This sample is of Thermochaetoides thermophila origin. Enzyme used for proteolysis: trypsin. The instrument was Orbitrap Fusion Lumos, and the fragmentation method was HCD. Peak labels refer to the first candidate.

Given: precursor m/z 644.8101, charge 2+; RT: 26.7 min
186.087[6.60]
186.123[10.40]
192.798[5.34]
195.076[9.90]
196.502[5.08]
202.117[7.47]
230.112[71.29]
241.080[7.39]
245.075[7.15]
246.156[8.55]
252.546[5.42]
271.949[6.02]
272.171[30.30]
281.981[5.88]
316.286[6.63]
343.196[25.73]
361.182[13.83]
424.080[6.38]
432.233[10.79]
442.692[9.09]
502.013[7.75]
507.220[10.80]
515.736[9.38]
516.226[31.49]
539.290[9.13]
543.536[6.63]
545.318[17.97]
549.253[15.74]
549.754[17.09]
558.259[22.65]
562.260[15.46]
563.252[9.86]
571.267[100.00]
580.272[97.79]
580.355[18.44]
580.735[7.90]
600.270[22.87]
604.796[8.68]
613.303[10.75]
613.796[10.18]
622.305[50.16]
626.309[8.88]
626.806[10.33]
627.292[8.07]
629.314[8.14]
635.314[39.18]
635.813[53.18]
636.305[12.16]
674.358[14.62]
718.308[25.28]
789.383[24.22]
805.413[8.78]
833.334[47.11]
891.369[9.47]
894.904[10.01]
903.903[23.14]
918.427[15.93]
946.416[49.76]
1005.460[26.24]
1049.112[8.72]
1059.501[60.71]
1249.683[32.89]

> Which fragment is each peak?
202.117 is a2, 230.112 is b2, 343.196 is b3, 361.182 is y3, 718.308 is y6, 833.334 is y7, 946.416 is y8, 1059.501 is y9

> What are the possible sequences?
1) TQLLDNNEGER: 99%
Further peaks fit a co-eluting peptide: KGAEGKTEESEDEIWAR (3+), giving 186.123 is b2, 246.156 is y2, 432.233 is y3, 545.318 is y4, 674.358 is y5, 789.383 is y6, 918.427 is y7, 1005.460 is y8